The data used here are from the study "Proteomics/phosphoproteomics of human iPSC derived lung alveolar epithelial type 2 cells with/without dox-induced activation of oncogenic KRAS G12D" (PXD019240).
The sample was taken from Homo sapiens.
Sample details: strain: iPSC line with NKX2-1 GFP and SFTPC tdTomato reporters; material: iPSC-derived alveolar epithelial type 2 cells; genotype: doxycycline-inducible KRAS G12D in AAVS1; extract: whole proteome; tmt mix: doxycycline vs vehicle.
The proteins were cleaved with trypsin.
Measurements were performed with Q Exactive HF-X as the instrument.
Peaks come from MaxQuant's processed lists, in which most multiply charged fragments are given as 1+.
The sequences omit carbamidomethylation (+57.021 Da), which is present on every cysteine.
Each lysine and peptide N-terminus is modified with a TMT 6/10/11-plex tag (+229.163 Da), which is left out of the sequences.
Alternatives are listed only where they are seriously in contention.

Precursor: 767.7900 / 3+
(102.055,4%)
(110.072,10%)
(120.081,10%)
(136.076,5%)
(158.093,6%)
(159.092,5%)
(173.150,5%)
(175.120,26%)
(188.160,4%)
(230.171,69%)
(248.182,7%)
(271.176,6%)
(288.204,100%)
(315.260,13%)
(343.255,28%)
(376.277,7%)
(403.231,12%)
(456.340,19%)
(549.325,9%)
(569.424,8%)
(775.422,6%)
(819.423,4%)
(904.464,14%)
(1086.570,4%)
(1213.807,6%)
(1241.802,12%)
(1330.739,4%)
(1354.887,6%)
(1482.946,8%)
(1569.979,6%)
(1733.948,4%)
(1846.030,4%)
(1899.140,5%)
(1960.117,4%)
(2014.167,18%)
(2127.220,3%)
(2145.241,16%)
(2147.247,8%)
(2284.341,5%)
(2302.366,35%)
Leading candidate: LIISNNKLQSLTDDLR
Match probability: 99%
Matched intensity: 68%; Protein's organism: Homo sapiens; Neutral mass: 2300.348 Da; Order not shown by the fragments: S4-K7, L11-D13
Explained peaks:
(102.055,4%) (unassigned)
(110.072,10%) (unassigned)
(120.081,10%) (unassigned)
(136.076,5%) (unassigned)
(158.093,6%) (y1-NH3+)
(159.092,5%) (unassigned)
(173.150,5%) (unassigned)
(175.120,26%) (y1+)
(188.160,4%) (unassigned)
(230.171,69%) (cleaved tag)
(248.182,7%) (unassigned)
(271.176,6%) (y2-NH3+)
(288.204,100%) (y2+)
(315.260,13%) (a1+)
(343.255,28%) (b1+)
(376.277,7%) (unassigned)
(403.231,12%) (y3+)
(456.340,19%) (b2+)
(549.325,9%) (unassigned)
(569.424,8%) (b3+)
(775.422,6%) (unassigned)
(819.423,4%) (y7+)
(904.464,14%) (unassigned)
(1086.570,4%) (unassigned)
(1213.807,6%) (a7+)
(1241.802,12%) (b7+)
(1330.739,4%) (unassigned)
(1354.887,6%) (b8+)
(1482.946,8%) (b9+)
(1569.979,6%) (b10+)
(1733.948,4%) (unassigned)
(1846.030,4%) (y14+)
(1899.140,5%) (b13+)
(1960.117,4%) (unassigned)
(2014.167,18%) (b14+)
(2127.220,3%) (unassigned)
(2145.241,16%) (unassigned)
(2147.247,8%) (unassigned)
(2284.341,5%) (unassigned)
(2302.366,35%) (unassigned)